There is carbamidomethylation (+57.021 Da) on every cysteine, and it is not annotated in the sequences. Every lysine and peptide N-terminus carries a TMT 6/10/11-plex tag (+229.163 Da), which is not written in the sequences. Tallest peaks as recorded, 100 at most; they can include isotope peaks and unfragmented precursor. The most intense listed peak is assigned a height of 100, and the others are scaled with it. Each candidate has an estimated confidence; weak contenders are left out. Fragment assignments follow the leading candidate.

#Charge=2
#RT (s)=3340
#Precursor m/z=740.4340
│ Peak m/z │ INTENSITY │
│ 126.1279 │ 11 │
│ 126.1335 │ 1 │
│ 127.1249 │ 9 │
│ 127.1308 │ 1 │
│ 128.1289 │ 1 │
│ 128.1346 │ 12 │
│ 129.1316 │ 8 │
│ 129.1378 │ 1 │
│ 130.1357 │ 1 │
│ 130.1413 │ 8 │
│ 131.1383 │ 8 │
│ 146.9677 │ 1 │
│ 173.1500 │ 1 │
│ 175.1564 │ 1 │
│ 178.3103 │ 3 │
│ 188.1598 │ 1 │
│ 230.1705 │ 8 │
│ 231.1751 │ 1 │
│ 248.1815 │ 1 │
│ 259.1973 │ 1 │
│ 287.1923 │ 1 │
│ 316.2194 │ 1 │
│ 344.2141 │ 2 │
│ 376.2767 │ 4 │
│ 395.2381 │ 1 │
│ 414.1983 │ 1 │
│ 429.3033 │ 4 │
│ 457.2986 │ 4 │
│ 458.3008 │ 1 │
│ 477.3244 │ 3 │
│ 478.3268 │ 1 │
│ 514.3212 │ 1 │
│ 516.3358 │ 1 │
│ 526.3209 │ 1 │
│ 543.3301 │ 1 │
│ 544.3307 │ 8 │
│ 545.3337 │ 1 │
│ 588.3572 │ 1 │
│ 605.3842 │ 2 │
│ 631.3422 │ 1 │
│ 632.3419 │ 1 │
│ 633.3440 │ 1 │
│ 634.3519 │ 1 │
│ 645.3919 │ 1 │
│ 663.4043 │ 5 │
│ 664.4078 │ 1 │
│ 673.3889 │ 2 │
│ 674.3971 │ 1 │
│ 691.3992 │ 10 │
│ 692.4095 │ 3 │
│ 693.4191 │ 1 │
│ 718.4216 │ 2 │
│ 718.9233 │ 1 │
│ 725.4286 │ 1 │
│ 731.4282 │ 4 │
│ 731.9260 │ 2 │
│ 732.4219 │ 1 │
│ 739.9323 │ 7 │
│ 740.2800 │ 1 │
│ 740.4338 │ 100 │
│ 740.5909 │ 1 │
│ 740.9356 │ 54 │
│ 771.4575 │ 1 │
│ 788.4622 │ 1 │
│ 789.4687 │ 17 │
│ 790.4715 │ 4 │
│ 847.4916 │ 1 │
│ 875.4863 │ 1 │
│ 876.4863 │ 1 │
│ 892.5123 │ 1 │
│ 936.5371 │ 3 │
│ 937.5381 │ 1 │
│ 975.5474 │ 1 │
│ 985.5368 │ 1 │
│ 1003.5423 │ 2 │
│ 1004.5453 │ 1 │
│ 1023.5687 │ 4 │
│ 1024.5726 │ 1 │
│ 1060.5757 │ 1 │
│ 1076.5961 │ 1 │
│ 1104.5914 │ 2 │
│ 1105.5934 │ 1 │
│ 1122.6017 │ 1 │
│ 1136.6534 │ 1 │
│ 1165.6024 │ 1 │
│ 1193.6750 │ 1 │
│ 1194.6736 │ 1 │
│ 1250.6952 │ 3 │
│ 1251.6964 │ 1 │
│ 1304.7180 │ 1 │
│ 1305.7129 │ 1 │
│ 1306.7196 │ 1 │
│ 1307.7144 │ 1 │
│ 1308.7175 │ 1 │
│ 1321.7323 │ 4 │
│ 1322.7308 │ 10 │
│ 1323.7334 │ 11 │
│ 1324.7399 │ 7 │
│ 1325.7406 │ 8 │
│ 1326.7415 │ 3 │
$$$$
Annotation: 376.2767: y1+; 477.3244: y2+; 605.3842: y3+; 789.4687: y5+; 395.2381: y5++; 936.5371: y6+; 1023.5687: y7+; 1136.6534: y8+; 1193.6750: y9+; 287.1923: b1+; 344.2141: b2+; 457.2986: b3+; 544.3307: b4+; 691.3992: b5+; 875.4863: b7+; 1003.5423: b8+; 1104.5914: b9+; 588.3572: y3-NH3+; 771.4575: y5-H2O+; 526.3209: b4-H2O+; 673.3889: b5-H2O+; 985.5368: b8-H2O+; 259.1973: a1+; 316.2194: a2+; 429.3033: a3+; 516.3358: a4+; 663.4043: a5+; 847.4916: a7+; 975.5474: a8+; 1076.5961: a9+; 731.4282: parent-H2O++; 740.4338: parent++; 414.1983: int PSQT; 230.1705: cleaved tag; 126.1279: reporter; 126.1335: reporter; 127.1249: reporter; 127.1308: reporter; 128.1289: reporter; 128.1346: reporter; 129.1316: reporter; 129.1378: reporter; 130.1357: reporter; 130.1413: reporter; 131.1383: reporter; 231.1751: cleaved tag isotope; 458.3008: b3+ isotope; 478.3268: y2+ isotope; 545.3337: b4+ isotope; 664.4078: a5+ isotope; 674.3971: b5-H2O+ isotope; 731.9260: parent-H2O++ isotope; 732.4219: parent-H2O++ 2nd isotope; 740.9356: parent++ isotope; 790.4715: y5+ isotope; 876.4863: b7+ isotope; 937.5381: y6+ isotope; 1004.5453: b8+ isotope; 1024.5726: y7+ isotope; 1105.5934: b9+ isotope; 1194.6736: y9+ isotope
Plausible peptides:
1. GGLSFPSQTK (very strong, 99%)
Matched intensity: 81%; Observed mass: 1478.853 Da; Order not shown by the fragments: P6-S7

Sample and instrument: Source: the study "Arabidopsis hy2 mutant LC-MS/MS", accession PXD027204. The sample was sourced from Arabidopsis thaliana. Sample conditions: strain: Col-4; material: seedlings; genotype: wild type; medium: half-strength Murashige and Skoog, 1% sucrose, agar; fraction: 5. Enzymatic digestion was performed using trypsin. Spectra from Orbitrap Fusion Lumos, fragmentation method HCD.